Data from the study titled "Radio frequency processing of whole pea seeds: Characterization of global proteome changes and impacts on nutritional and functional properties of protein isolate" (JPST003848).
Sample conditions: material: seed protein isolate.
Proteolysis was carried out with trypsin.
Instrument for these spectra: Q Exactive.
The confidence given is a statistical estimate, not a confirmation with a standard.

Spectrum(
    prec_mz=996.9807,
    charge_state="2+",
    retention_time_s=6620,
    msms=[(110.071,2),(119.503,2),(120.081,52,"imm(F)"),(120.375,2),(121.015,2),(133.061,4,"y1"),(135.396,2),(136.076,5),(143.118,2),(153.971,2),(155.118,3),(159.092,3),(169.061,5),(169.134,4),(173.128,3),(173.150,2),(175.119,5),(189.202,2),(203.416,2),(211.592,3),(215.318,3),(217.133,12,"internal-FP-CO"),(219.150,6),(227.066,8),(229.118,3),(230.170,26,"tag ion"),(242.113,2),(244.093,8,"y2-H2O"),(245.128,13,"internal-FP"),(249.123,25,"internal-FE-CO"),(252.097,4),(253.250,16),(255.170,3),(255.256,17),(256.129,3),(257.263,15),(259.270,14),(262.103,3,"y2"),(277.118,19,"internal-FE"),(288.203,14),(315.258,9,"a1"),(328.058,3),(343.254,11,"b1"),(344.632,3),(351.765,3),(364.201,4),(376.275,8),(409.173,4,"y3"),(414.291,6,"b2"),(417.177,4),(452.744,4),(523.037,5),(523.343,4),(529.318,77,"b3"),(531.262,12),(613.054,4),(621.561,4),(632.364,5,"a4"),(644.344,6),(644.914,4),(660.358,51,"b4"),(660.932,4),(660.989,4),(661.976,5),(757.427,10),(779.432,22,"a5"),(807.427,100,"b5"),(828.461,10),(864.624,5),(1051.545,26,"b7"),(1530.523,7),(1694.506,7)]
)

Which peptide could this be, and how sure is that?
* (tmt)-IADMFPFFEGTVFEN 99%

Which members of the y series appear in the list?
y1, y2 and y3.

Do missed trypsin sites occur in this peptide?
No, none.

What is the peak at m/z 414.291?
The peak at m/z 414.291 is the ion b2, which here means the first 2 residues (IA), charge 1+.